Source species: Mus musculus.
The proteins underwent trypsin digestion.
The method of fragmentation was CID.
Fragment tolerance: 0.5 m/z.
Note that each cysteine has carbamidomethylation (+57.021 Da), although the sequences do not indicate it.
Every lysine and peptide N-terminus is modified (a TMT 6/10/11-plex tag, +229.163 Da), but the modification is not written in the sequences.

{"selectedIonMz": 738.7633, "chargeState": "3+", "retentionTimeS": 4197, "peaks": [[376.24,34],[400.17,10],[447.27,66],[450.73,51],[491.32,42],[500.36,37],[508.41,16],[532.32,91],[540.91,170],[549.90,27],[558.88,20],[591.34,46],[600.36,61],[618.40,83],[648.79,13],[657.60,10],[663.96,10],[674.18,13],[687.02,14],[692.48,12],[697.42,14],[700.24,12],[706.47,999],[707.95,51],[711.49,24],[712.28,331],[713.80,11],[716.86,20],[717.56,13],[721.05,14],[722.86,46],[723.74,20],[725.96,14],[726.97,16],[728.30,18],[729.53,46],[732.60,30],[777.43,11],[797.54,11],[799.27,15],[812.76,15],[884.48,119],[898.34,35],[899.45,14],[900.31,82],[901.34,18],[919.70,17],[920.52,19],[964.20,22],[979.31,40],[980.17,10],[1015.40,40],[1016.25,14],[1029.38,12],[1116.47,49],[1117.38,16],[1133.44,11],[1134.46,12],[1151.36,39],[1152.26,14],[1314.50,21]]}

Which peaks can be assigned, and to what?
{"y1 +K": 376.24, "y2 +A": 447.27, "y6": 900.31, "y6 2+": 450.73, "y7 +D": 1015.40, "y8 +T": 1116.47, "y8 2+": 558.88, "b7": 898.34, "b8 2+ +T": 500.36, "b10 2+ +VT": 600.36, "b11 +D": 1314.50, "b12 2+ +P": 706.47, "b15 2+ +EQV": 884.48, "b8-H2O 2+": 491.32, "b9-H2O 2+": 540.91, "b10-H2O 2+": 591.34, "b7 M+1": 899.45, "y6 M+1": 901.34, "y7 M+1": 1016.25, "y8 M+1": 1117.38}

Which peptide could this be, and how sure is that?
{"QSALVAVTVTDPEQVAK": "near certain, 99%"}

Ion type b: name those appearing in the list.
b7, b8, b10, b11, b12 and b15.